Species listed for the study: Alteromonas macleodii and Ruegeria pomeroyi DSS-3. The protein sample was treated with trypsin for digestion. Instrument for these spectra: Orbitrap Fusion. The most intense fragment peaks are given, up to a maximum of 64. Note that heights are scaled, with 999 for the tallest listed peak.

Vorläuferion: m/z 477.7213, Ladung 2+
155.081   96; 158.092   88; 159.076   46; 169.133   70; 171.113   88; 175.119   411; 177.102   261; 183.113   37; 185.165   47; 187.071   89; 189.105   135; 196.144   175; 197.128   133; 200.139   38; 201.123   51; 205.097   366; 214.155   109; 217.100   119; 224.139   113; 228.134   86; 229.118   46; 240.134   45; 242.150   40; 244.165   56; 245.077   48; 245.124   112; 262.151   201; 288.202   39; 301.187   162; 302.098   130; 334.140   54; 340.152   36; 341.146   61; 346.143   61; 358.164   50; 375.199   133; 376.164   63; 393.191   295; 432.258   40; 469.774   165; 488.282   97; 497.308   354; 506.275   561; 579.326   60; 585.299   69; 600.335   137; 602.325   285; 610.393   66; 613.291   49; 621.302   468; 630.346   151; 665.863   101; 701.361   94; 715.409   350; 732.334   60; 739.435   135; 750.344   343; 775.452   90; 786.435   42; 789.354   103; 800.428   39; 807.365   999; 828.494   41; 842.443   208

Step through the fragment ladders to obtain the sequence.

The precursor ion (m/z 477.7213, charge 2+) has a neutral mass of 953.428 Da.

y series, C-terminal residue first, counted from water plus a proton (19.018):
y1 175.119: +156.101 = R
y2 262.151: +87.032 = S
y3 393.191: +131.040 = M
y4 506.275: +113.084 = L/I
y5 621.302: +115.027 = D
y6 750.344: +129.042 = E
y7 807.365: +57.021 = G
Gap from the last y ion to MH+: 147.07 = F

The b-ion series, read from the N-terminus, with a start of 1.007 (one proton):
b2 205.097: +204.090 = a gap consistent with F + G
b3 334.140: +129.043 = E

The spectrum is assigned to FGEDLMSR, calculated mass 953.428 Da. These steps cannot tell L from I.

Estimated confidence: very high
Labelled peaks:
158.092: y1-17
159.076: int GE-28
175.119: y1
177.102: a2
187.071: int GE
201.123: int DL-28
205.097: b2
229.118: int DL
245.077: int ED
245.124: y2-17
262.151: y2
302.098: int GED
334.140: b3
376.164: y3-17
393.191: y3
506.275: y4
621.302: y5
732.334: y6-18
750.344: y6
789.354: y7-18
807.365: y7